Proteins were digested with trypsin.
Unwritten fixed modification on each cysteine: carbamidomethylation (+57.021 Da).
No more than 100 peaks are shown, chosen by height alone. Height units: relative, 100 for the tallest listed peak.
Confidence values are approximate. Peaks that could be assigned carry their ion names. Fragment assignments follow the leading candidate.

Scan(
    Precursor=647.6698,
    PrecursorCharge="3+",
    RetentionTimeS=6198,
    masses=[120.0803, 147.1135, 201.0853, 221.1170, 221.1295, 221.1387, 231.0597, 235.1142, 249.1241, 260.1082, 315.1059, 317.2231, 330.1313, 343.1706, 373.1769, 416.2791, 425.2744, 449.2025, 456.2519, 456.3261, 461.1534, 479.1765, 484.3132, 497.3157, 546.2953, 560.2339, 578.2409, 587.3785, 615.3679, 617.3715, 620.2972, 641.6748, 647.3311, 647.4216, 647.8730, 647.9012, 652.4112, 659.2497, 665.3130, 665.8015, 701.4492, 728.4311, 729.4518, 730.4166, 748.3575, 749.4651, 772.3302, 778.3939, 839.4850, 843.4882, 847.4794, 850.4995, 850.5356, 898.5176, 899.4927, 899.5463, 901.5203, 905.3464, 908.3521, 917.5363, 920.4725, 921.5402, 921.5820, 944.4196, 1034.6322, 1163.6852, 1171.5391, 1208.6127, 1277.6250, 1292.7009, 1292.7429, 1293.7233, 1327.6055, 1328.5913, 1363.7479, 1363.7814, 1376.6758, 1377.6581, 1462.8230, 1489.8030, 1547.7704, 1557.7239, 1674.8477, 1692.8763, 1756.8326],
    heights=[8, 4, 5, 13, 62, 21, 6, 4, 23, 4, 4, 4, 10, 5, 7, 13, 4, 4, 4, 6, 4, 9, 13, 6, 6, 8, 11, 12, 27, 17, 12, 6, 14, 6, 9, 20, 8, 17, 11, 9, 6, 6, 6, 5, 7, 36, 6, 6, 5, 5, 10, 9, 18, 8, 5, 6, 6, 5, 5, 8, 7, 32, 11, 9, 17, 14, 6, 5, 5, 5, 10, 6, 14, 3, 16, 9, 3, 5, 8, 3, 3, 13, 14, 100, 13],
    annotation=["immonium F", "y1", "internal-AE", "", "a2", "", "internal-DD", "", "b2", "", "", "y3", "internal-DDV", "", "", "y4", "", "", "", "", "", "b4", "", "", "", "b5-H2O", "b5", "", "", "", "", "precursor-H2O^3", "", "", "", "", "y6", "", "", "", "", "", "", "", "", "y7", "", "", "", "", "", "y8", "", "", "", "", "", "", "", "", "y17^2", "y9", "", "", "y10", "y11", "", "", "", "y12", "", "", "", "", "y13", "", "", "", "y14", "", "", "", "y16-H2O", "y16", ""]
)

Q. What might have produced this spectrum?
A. TFDDVAEELATPHVVLGK, firm

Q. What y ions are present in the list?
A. y1, y3, y4, y6, y7, y8, y9, y10, y11, y12, y13, y14, y16 and y17.

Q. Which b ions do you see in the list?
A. b2, b4 and b5.

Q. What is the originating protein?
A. Glucose transporter (D915_005316, A0A2H1CBH2), residues 462 to 479.